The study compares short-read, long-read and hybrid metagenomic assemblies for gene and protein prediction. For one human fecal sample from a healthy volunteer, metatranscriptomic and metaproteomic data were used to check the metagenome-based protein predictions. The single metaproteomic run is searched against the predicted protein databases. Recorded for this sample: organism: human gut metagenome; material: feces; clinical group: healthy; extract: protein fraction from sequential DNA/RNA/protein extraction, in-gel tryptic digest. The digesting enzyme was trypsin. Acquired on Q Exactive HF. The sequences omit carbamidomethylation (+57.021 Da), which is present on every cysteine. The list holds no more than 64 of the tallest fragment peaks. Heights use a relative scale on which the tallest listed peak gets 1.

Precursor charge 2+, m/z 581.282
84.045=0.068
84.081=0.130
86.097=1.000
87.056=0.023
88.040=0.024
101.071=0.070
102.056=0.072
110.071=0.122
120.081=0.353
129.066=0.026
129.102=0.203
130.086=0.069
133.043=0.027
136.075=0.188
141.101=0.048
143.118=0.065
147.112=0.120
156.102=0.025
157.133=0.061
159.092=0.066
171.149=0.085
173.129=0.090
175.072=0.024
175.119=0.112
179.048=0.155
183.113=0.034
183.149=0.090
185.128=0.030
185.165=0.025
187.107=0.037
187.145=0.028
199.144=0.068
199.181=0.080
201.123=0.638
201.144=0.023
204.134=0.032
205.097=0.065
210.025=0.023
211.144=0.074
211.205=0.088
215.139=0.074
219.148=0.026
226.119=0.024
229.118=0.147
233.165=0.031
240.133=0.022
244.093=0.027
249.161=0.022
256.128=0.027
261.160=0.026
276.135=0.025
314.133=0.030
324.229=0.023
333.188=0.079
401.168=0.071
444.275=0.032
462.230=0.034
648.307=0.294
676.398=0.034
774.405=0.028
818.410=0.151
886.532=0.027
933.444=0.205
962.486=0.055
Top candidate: DIDGIWEGTR, probability 0.99
Mods: none | Elemental formula: C50H76N14O18 | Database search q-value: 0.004 | Observed mass: 1160.549 Da
Assigned peaks: 86.097: L/I immonium; 201.123: a2; 648.307: y5; 933.444: y8; 818.410: y7; 229.118: b2; 175.119: y1; 333.188: y3; 102.056: E immonium; 401.168: b4; 84.045: E-H2O immonium; 159.092: W immonium; 462.230: y4; 88.040: a1